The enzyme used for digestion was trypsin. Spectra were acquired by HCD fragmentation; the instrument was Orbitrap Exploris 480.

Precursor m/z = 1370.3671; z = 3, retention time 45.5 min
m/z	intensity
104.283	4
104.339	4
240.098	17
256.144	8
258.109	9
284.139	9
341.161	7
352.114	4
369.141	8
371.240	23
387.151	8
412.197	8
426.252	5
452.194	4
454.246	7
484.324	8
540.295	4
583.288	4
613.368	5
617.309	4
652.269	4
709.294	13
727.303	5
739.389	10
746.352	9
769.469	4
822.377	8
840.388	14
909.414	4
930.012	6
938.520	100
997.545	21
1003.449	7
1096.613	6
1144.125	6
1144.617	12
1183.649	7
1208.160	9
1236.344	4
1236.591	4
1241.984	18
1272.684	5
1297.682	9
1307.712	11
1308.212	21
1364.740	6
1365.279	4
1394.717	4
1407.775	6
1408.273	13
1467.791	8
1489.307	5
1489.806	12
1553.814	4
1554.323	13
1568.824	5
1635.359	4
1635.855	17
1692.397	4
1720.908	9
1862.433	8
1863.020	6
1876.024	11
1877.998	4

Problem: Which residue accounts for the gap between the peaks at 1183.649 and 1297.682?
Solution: The peaks are 114.033 apart, matching asparagine (N) with residue mass 114.043.

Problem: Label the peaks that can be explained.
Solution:
371.240	y3
484.324	y4
613.368	y5
769.469	y7
997.545	y10
1096.613	y11
1183.649	y12
1297.682	y13
1467.791	y15
1568.824	y16
1876.024	y19
938.520	y19++
1144.125	y22++
1208.160	y23++
1307.712	y25++
1407.775	y27++
1489.307	y28++
1553.814	y29++
1635.359	y30++
258.109	b2
387.151	b3
727.303	b6
840.388	b7
1003.449	b8
540.295	y11-NH3++
930.012	y19-NH3++
240.098	b2-H2O
369.141	b3-H2O
652.269	b5-H2O
709.294	b6-H2O
822.377	b7-H2O
256.144	int(PW-CO)
284.139	int(PW)
341.161	int(PWG)
412.197	int(PWQ)
454.246	int(PWGL)
617.309	int(PWGLY)
746.352	int(PWGLYE)
1144.617	y22++ iso1
1308.212	y25++ iso1
1408.273	y27++ iso1
1489.806	y28++ iso1
1554.323	y29++ iso1

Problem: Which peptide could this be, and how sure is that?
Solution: EQEPWGLYEYSIAQKPWQPPLTGLNSVGGNGVEIPVR (99%)

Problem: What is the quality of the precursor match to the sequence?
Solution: The calculated value is m/z 1370.3638, and the resulting error is +2.4 ppm.